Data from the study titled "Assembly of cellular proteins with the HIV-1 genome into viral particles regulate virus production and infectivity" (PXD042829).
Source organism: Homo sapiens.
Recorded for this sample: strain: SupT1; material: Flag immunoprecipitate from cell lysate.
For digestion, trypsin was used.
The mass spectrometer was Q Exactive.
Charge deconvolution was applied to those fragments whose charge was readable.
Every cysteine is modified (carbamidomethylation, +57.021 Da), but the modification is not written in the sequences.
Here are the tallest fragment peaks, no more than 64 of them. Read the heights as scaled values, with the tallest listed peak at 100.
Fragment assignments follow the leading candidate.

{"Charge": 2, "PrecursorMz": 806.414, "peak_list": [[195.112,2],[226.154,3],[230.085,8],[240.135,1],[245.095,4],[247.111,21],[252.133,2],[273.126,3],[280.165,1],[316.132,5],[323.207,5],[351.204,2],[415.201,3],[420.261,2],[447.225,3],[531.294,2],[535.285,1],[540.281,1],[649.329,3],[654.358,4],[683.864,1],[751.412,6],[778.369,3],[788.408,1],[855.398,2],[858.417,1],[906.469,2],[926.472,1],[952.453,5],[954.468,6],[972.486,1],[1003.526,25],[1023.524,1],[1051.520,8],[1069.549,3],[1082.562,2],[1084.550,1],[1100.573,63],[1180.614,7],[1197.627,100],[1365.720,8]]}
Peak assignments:
mz,ion
535.285,y(4)
649.329,y(5)
778.369,y(6)
906.469,y(7)
1003.526,y(8)
1100.573,y(9)
1197.627,y(10)
1365.720,y(12)
247.111,b(2)
415.201,b(4)
447.225,y(3)-NH3
1082.562,y(9)-H2O
280.165,b(3)-CH4SO
351.204,b(4)-CH4SO
195.112,internal PP
226.154,internal PK
245.095,internal M[Oxidation]P
316.132,internal M[Oxidation]PA
323.207,internal PPK
420.261,internal PPPK
540.281,internal PKENA
Top candidate: VM[Oxidation]PAPPPKENAW[Dioxidation]VK (85%) / another sequence or form (15%)
Modifications: oxidation on M2 and dioxidation on W12 | Theoretical neutral mass: 1610.8127 Da | Intensity explained: 80% | Species: Homo sapiens | Neutral mass: 1610.813 Da | Residues whose order the peaks leave open: V1-M2, P3-A4, A11-K14